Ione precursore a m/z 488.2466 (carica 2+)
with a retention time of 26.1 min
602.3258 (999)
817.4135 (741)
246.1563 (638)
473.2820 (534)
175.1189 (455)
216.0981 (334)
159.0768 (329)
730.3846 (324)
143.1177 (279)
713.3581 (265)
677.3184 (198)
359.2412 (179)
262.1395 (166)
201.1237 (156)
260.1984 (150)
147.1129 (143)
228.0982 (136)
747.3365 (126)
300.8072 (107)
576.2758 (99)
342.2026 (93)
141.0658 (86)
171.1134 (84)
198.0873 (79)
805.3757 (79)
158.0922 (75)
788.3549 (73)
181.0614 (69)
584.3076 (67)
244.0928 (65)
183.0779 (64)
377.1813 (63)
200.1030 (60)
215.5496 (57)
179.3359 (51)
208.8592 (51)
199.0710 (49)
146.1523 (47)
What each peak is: y1 = 175.1189 | y2 = 246.1563 | y3 = 359.2412 | y4 = 473.2820 | y5 = 602.3258 | y6 = 730.3846 | y7 = 817.4135 | b2 = 159.0768 | y1-NH3 = 158.0922 | y6-NH3 = 713.3581 | b2-H2O = 141.0658 | b3-H2O = 228.0982 | SQ-H2O internal = 198.0873 | SQ internal = 216.0981 | EN internal = 244.0928
Leading candidate: GTSQENIAR (almost certain, 99%)
Calculated monoisotopic mass: 974.4781 Da | Precursor mass error: +0.5 ppm | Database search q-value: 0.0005 | From protein: Phytanoyl-CoA dioxygenase, peroxisomal (Phyh, P57093) | Species: Rattus norvegicus | Residues the ladder does not order: G1-T2

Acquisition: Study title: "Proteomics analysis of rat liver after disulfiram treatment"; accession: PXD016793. Derived from Rattus norvegicus. Sample conditions: strain: Sprague-Dawley; material: liver; treatment: disulfiram; dose: 100 mg/kg body weight; medium: standard diet; time: 12 weeks. The protein sample was treated with trypsin for digestion. For these measurements the instrument was Q Exactive and fragmentation was done by HCD.